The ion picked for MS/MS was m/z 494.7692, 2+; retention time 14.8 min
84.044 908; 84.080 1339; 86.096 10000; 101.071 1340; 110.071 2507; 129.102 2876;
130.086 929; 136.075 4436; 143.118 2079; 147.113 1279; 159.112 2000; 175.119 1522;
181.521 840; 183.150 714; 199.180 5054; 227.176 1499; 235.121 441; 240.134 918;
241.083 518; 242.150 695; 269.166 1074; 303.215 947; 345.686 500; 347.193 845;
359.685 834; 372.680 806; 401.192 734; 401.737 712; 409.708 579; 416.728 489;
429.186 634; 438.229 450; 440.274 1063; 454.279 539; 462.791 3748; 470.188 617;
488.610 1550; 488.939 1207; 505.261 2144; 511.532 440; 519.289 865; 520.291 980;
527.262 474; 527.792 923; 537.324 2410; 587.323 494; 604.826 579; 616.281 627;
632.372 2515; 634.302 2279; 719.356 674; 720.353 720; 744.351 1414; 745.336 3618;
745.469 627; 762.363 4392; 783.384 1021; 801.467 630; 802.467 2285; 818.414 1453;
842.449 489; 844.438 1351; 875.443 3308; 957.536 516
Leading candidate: ILQEGTAEK
Reliability: 0.99
Monoisotopic mass: 987.5237 Da
Precursor error: +0.2 ppm
Cleavages seen: 6 of 8
Protein match: Transmembrane protein (TGME49_205360, S8GDT3)
Organism: Toxoplasma gondii
Annotated peaks: 147.113: y1+, 347.193: y3+, 505.261: y5+, 634.302: y6+, 762.363: y7+, 875.443: y8+, 438.229: y8++, 227.176: b2+, 129.102: y1-H2O+, 130.086: y1-NH3+, 744.351: y7-H2O+, 745.336: y7-NH3+, 372.680: y7-H2O++, 199.180: a2+, 84.044: immonium E-H2O, 84.080: immonium K-NH3, 86.096: immonium L/I, 101.071: immonium Q

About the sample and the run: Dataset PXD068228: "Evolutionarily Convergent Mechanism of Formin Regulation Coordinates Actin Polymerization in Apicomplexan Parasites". Species of origin: Toxoplasma gondii ME49. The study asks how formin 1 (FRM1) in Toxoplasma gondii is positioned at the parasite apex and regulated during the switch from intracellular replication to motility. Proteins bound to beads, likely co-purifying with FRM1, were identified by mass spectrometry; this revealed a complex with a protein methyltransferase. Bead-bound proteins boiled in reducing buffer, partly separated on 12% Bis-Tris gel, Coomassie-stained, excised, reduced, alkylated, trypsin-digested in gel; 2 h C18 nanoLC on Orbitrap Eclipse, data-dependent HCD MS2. Peptides were generated by digestion with trypsin. Note that the instrument was Orbitrap Eclipse.